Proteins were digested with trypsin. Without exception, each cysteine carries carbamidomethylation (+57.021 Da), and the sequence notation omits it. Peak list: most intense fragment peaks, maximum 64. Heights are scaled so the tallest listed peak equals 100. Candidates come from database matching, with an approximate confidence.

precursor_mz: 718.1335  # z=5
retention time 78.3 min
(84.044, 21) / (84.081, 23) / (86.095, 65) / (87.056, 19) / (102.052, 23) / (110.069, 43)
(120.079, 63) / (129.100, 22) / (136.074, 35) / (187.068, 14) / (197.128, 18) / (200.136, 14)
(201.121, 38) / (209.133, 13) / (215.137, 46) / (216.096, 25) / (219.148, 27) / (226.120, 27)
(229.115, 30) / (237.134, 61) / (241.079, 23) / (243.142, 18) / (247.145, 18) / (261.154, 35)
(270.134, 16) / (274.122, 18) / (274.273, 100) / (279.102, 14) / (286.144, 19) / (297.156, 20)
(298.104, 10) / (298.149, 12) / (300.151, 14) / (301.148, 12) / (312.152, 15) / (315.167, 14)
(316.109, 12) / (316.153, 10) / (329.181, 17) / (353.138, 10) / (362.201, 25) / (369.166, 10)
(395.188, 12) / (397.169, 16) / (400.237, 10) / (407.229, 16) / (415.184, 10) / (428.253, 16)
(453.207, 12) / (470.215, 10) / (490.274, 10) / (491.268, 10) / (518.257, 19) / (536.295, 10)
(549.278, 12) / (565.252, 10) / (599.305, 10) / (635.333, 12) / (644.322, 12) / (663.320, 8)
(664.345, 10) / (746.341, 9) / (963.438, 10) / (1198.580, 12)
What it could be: {"VTNLTDYGCFVEIEEGVEGLVHVSEM(+15.99)DWTNK": "90%"}
Elemental formula: C156H236N38O55S2
Calculated monoisotopic mass: 3585.6280 Da
Precursor mass error: +0.9 ppm
Explained intensity: 49%
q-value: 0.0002
Stretches of unproven order: V1-T2, T5-D6, Y7-S24, E25-M26, D27-W28, N30-K31
Peak assignments: y2+ +NK (261.15) | y3+ +T (362.20) | y5+ +DW (663.32) | y7++ +EM(+15.99) (470.22) | b2+ +VT (201.12) | b3+ +N (315.17) | b4+ +L (428.25) | b6+ +TD (644.32) | y1-H2O+ (129.10) | y2-H2O+ (243.14) | y6-CH4SO+ (746.34) | y6-NH3++ (397.17) | b3-H2O+ (297.16) | b3-NH3+ (298.15) | int EGV (286.14) | int EEG-H2O (298.10) | int EGL (300.15) | int EEG (316.11) | int VSE (316.15) | int TNL (329.18) | int EEGV (415.18) | int HVSE (453.21) | imm(E-H2O) (84.04) | imm(K-NH3) (84.08) | imm(L/I) (86.10) | imm(N) (87.06) | imm(E) (102.05) | imm(H) (110.07) | imm(F) (120.08) | imm(Y) (136.07)